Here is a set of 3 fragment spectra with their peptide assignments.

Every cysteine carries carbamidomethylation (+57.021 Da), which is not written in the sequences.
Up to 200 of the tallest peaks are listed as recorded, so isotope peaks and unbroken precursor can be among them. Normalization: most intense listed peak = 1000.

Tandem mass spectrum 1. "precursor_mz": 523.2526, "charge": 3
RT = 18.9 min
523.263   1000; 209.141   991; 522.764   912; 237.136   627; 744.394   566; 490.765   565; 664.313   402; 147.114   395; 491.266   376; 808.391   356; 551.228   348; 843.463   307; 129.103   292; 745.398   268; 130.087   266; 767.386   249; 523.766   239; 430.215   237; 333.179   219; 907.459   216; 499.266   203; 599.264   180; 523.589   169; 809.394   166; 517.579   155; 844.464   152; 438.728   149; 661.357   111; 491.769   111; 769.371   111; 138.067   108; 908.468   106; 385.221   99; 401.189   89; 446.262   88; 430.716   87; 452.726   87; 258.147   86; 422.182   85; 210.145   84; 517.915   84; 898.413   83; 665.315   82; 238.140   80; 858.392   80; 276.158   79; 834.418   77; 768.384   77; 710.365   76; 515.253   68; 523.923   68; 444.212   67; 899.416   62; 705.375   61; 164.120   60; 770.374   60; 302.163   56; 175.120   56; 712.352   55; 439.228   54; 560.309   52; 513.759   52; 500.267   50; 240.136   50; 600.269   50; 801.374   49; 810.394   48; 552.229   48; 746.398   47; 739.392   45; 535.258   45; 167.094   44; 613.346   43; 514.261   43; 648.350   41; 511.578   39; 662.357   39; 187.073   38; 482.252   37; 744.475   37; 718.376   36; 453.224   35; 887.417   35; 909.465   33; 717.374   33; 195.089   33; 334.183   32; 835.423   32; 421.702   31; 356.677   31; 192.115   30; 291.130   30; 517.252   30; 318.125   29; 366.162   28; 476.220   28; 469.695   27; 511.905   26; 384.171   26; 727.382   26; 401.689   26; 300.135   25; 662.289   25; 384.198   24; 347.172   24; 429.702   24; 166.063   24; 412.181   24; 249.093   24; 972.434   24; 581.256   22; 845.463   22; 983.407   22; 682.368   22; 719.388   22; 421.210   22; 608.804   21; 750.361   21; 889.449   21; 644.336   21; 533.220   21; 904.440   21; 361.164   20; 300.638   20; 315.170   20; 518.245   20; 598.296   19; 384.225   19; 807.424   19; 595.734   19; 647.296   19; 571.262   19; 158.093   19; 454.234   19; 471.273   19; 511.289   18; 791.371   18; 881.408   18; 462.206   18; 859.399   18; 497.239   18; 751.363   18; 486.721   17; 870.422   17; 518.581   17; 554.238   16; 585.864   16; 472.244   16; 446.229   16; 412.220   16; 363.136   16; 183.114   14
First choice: RLDNPNGHIESCR - near certain, 99%
Protein match: Protein 4.1 homolog isoform X1 (LOC113494423, A0A7E5VJS5)
Residues: 1685-1697
Species: Trichoplusia ni
Order not shown by the fragments: R1-D3, S11-C12
Peak assignments:
- 158.093: y1-NH3
- 175.120: y1
- 318.125: y2-NH3
- 347.172: b6-NH3 2+
- 384.198: b7 2+
- 385.221: b3
- 401.189: y6 2+
- 401.689: y6 2+ isotope
- 422.182: y3
- 429.702: y7 2+
- 444.212: b8-NH3 2+
- 452.726: b8 2+
- 453.224: b8 2+ isotope
- 471.273: a4
- 486.721: y8 2+
- 499.266: b4
- 500.267: b4 isotope
- 517.252: p-H2O 3+
- 517.579: p-NH3 3+
- 517.915: p-NH3 3+ isotope
- 518.245: p-NH3 3+ 2nd isotope
- 518.581: p-NH3 3+ 3rd isotope
- 533.220: y4-H2O
- 551.228: y4
- 552.229: y4 isotope
- 664.313: y5
- 665.315: y5 isotope
- 682.368: a6
- 710.365: b6
- 739.392: a7
- 750.361: b7-NH3
- 751.363: b7-NH3 isotope
- 767.386: b7
- 768.384: b7 isotope
- 801.374: y6
- 858.392: y7
- 859.399: y7 isotope
- 887.417: b8-NH3
- 904.440: b8
- 972.434: y8

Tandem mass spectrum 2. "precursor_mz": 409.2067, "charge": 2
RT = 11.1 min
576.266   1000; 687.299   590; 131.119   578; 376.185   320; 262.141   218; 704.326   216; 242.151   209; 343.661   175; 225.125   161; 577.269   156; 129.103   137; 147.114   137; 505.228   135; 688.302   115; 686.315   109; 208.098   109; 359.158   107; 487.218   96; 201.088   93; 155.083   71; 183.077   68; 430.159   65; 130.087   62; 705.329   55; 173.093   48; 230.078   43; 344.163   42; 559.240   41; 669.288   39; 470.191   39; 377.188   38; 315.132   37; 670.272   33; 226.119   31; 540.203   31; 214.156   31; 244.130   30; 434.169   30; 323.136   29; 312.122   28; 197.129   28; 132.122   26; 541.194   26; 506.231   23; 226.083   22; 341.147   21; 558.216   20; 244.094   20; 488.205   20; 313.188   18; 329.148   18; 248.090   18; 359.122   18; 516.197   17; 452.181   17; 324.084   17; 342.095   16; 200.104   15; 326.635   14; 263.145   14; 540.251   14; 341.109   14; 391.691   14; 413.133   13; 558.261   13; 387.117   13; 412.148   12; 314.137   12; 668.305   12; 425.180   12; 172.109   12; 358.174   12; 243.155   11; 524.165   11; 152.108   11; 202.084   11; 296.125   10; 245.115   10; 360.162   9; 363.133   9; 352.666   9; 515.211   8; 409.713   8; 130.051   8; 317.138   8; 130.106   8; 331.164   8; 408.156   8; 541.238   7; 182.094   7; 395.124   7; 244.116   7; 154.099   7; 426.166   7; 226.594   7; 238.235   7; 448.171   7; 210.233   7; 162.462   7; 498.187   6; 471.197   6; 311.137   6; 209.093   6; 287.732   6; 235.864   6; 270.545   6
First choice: LQAENDK - near certain, 99%
Protein match: Ankyrin repeat domain-containing protein 17 isoform X1 (LOC113496677, A0A7E5VUF2)
Residues: 1677-1683
Species: Trichoplusia ni
Order not shown by the fragments: none
Peak assignments:
- 129.103: y1-H2O
- 130.087: y1-NH3
- 130.106: y1-H2O isotope
- 147.114: y1
- 172.109: int(QA-CO)
- 173.093: int(AE-CO)
- 183.077: int(AE-H2O)
- 200.104: int(QA)
- 201.088: int(AE)
- 202.084: int(ND-CO)
- 214.156: a2
- 225.125: b2-NH3
- 226.083: int(EN-H2O)
- 230.078: int(ND)
- 242.151: b2
- 243.155: b2 isotope
- 244.094: int(EN)
- 244.130: y2-H2O
- 245.115: y2-NH3
- 262.141: y2
- 263.145: y2 isotope
- 311.137: int(QAE-H2O)
- 313.188: b3
- 315.132: int(AEN)
- 329.148: int(QAE)
- 341.109: int(END-H2O)
- 343.661: y6-H2O 2+
- 344.163: y6-H2O 2+ isotope
- 352.666: y6 2+
- 358.174: y3-H2O
- 359.122: int(END)
- 359.158: y3-NH3
- 360.162: y3-NH3 isotope
- 376.185: y3
- 377.188: y3 isotope
- 430.159: int(AEND)
- 487.218: y4-H2O
- 488.205: y4-NH3
- 505.228: y4
- 506.231: y4 isotope
- 558.261: y5-H2O
- 559.240: y5-NH3
- 576.266: y5
- 577.269: y5 isotope
- 686.315: y6-H2O
- 687.299: y6-NH3
- 688.302: y6-NH3 isotope
- 704.326: y6
- 705.329: y6 isotope

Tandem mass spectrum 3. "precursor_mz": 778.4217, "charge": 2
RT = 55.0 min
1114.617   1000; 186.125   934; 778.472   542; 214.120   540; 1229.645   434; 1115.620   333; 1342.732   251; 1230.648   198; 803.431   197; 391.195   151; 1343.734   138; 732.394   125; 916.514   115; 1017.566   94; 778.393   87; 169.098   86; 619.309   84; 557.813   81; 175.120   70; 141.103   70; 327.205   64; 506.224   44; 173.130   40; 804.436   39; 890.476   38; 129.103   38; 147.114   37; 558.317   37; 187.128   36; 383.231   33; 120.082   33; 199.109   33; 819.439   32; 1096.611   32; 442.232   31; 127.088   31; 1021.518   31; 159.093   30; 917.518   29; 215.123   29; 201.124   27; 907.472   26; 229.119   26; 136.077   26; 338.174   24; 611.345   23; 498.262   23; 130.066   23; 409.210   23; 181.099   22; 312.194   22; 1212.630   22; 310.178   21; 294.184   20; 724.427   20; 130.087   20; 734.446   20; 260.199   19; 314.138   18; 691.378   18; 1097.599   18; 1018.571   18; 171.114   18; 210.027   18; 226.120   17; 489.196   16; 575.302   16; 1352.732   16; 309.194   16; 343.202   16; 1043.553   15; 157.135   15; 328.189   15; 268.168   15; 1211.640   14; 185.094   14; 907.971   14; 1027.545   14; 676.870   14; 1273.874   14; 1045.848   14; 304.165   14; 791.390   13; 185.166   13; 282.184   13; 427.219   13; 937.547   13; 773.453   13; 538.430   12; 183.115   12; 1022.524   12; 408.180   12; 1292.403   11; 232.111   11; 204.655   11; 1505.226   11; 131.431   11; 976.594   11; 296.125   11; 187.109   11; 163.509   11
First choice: NVIDPTLALLDSER - near certain, 99%
Protein match: Protein 4.1 homolog isoform X1 (LOC113494423, A0A7E5VJS5)
Residues: 623-636
Species: Trichoplusia ni
Order not shown by the fragments: N1-V2
Peak assignments:
- 171.114: int(PT-CO)
- 175.120: y1
- 181.099: int(PT-H2O)
- 186.125: a2
- 187.128: a2 isotope
- 199.109: int(PT)
- 201.124: int(ID-CO)
- 214.120: b2
- 215.123: b2 isotope
- 229.119: int(ID)
- 294.184: int(PTL-H2O)
- 296.125: int(DPT-H2O)
- 304.165: y2
- 309.194: b3-H2O
- 310.178: b3-NH3
- 312.194: int(PTL)
- 314.138: int(DPT)
- 327.205: b3
- 328.189: int(VID)
- 383.231: int(PTLA)
- 391.195: y3
- 427.219: int(IDPT)
- 442.232: b4
- 489.196: y4-NH3
- 506.224: y4
- 557.813: y10 2+
- 558.317: y10 2+ isotope
- 619.309: y5
- 732.394: y6
- 803.431: y7
- 804.436: y7 isotope
- 916.514: y8
- 917.518: y8 isotope
- 937.547: b9
- 1017.566: y9
- 1018.571: y9 isotope
- 1096.611: y10-H2O
- 1097.599: y10-NH3
- 1114.617: y10
- 1115.620: y10 isotope
- 1211.640: y11-H2O
- 1229.645: y11
- 1230.648: y11 isotope
- 1342.732: y12
- 1343.734: y12 isotope

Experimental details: Organism of origin: Trichoplusia ni. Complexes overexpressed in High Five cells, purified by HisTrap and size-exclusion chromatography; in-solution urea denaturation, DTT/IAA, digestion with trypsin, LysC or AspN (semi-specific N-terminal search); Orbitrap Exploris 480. Experimental condition: strain: High Five cells; material: purified recombinant human UBR4/KCMF1/CALM1 complex with copurified insect proteins; extract: HisTrap affinity and size-exclusion purification. Proteins were cut into peptides with trypsin. Instrument: Orbitrap Exploris 480, HCD.